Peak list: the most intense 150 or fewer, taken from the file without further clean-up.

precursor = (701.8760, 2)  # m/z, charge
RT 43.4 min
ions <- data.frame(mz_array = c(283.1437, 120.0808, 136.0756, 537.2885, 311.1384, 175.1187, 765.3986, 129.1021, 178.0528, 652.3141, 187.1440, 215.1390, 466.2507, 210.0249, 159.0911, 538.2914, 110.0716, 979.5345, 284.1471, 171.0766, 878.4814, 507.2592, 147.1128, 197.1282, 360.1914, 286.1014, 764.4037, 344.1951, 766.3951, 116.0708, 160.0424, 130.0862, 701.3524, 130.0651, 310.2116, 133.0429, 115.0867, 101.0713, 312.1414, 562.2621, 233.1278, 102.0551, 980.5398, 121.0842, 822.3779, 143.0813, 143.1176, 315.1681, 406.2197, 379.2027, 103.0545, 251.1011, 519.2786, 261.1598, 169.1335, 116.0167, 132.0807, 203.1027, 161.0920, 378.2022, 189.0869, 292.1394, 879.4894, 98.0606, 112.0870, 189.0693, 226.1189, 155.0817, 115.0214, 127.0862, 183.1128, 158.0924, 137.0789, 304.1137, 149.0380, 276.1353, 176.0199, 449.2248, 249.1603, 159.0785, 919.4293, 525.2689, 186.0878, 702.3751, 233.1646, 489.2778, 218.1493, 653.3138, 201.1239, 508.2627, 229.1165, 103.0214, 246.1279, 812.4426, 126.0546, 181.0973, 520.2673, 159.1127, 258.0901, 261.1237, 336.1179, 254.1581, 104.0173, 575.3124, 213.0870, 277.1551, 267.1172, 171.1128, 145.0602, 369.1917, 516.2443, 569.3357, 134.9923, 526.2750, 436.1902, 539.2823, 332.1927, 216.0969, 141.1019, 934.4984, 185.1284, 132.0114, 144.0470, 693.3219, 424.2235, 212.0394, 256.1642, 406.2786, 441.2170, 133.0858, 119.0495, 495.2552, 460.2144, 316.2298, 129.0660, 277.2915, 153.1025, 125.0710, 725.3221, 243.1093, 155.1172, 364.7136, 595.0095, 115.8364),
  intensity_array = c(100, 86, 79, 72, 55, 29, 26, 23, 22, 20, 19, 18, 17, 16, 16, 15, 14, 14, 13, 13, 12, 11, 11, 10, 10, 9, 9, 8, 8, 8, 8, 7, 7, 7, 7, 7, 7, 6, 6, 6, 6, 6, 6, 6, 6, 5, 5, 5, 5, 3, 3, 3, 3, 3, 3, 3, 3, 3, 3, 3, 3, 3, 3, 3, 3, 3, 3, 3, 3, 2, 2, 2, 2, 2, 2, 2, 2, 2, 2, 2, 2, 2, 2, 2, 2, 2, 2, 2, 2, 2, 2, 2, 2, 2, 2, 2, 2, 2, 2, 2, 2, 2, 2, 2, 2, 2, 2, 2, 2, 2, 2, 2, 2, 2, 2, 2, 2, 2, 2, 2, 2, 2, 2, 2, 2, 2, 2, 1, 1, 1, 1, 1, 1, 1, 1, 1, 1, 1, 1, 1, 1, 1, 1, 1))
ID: FYITIIDAPGHR, secure, 99%
Molecular formula: C66H99N17O17
Monoisotopic mass: 1401.7405 Da
Error: -2.2 ppm
Source protein: Elongation factor 1-alpha, oocyte form (eef1ao, P17507)
Location: 85-96
Neutral mass: 1401.737 Da
Stretches of unproven order: F1-Y2, P9-H11
Peak labels:
  110.0716 Imm-H
  112.0870 Imm-R-17
  120.0808 Imm-F
  121.0842 Imm-F 13C
  127.0862 internal PG-28
  136.0756 Imm-Y
  137.0789 Imm-Y 13C
  155.0817 internal PG
  158.0924 y1-17
  175.1187 y1
  187.1440 internal IT-28
  197.1282 internal IT-18
  201.1239 internal ID-28
  215.1390 internal IT
  226.1189 internal APG
  229.1165 internal ID
  249.1603 internal YI-28
  277.1551 internal YI
  283.1437 a2
  284.1471 a2 13C
  292.1394 internal PGH
  311.1384 b2
  312.1414 b2 13C
  360.1914 internal YIT-18
  378.2022 internal YIT
  424.2235 b3
  449.2248 y4-17
  466.2507 y4
  507.2592 b4-18
  508.2627 b4-18 13C
  525.2689 b4
  526.2750 b4 13C
  537.2885 y5
  538.2914 y5 13C
  652.3141 y6
  653.3138 y6 13C
  765.3986 y7
  766.3951 y7 13C
  878.4814 y8
  879.4894 y8 13C
  979.5345 y9
  980.5398 y9 13C

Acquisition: Organism: Xenopus laevis. The study isolates L-bodies, RNA-protein condensates involved in RNA localization in Xenopus oocytes, and characterizes their proteome. Cross-linked stage II oocyte lysate was separated by size-exclusion chromatography, and void-volume fraction pools were immunoprecipitated with antibodies against an hnRNP protein or Staufen, or with control IgG, for LC-MS/MS. Digestion: trypsin. The instrument used was Q Exactive.